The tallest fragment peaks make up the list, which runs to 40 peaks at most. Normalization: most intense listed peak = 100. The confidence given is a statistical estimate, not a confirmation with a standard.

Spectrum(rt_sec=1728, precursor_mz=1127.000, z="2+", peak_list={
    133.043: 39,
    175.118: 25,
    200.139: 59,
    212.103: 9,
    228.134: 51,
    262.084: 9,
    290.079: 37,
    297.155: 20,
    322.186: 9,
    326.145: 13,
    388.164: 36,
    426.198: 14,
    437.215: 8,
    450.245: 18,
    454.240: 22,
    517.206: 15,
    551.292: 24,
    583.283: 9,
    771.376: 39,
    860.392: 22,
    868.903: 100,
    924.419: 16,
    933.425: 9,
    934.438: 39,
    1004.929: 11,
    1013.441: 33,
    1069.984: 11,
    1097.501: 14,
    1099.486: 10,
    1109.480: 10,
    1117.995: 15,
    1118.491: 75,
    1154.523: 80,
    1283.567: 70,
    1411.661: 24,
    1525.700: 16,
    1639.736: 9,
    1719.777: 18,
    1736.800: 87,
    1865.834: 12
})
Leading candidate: NLC[Carbamidomethyl]EPNNKEGYYGYTGAFR (strong)
Explained intensity: 95%
Bond coverage: 16 of 18
Protein match: Serotransferrin (TF, P02787)
Protein's organism: Homo sapiens
Observed mass: 2251.985 Da
Order taken from the database: G13-Y14, G16-A17
Fragment ions: 175.118 y(1), 322.186 y(2), 450.245 y(4), 551.292 y(5), 771.376 y(7), 934.438 y(8), 1097.501 y(9), 1154.523 y(10), 1283.567 y(11), 1411.661 y(12), 1525.700 y(13), 1639.736 y(14), 1736.800 y(15), 868.903 y(15)(2+), 1865.834 y(16), 933.425 y(16)(2+), 1013.441 y(17)(2+), 1069.984 y(18)(2+), 228.134 b(2), 388.164 b(3), 517.206 b(4), 1099.486 b(9), 1719.777 y(15)-NH3, 860.392 y(15)-NH3(2+), 924.419 y(16)-H2O(2+), 1004.929 y(17)-NH3(2+), 200.139 a(2), 1117.995 precursor-H2O(2+), 1118.491 precursor-NH3(2+), 212.103 internal-PN, 262.084 internal-C[Carbamidomethyl]E-CO, 290.079 internal-C[Carbamidomethyl]E, 326.145 internal-PNN, 454.240 internal-PNNK, 583.283 internal-PNNKE, 133.043 imm C(cam)

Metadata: Species of origin: Homo sapiens. Spectra were acquired by HCD fragmentation.